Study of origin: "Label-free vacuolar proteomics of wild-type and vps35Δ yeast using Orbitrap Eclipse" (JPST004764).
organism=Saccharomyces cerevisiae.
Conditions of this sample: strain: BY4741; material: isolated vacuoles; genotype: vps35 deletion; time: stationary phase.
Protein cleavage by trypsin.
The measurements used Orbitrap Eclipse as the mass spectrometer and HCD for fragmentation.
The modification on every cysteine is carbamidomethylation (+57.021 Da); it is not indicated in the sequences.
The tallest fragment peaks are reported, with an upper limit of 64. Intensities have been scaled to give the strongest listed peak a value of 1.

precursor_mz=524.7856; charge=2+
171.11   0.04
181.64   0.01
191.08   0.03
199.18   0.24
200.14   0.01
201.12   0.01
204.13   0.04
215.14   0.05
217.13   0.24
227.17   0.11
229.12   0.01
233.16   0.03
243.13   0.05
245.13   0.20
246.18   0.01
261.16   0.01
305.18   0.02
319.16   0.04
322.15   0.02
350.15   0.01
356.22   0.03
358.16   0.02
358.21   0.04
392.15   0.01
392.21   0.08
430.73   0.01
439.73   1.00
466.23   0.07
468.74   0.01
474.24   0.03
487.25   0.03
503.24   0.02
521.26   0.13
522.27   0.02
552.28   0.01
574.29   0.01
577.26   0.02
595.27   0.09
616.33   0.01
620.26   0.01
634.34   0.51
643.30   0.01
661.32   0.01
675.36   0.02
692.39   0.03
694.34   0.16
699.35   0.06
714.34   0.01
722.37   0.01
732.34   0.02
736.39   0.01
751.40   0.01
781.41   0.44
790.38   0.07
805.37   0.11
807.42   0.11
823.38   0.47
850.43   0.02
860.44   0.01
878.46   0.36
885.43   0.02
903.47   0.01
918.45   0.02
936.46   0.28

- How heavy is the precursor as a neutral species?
  1047.557 Da, where the mass equals 2 times (m/z − 1.00728).

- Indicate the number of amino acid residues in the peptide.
  It has 10 residues.

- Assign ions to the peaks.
  - y3, 305.18
- y4, 392.21
- y5, 521.26
- y6, 634.34
- y7, 781.41
- y8, 878.46
- y8²⁺, 439.73
- b2, 171.11
- y2-H2O, 200.14
- y2-NH3, 201.12
- y5-H2O, 503.24
- y6-H2O, 616.33
- y8-H2O, 860.44
- y8-H2O²⁺, 430.73
- internal IE-CO, 215.14
- internal PF-CO, 217.13
- internal FI-CO, 233.16
- internal IE, 243.13
- internal PF, 245.13
- internal FI, 261.16
- internal IPF, 358.21
- internal PFIE, 487.25
- internal PFIES, 574.29
- internal PFIESS, 661.32

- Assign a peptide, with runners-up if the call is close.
  1. GIPFIESSAK, 0.99

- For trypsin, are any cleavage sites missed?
  No, none.

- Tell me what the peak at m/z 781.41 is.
  The peak at m/z 781.41 belongs to y7, i.e. the last 7 residues (FIESSAK), charge 1+.

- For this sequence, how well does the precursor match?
  Since the calculated m/z is 524.7873, the error works out to -3.3 ppm.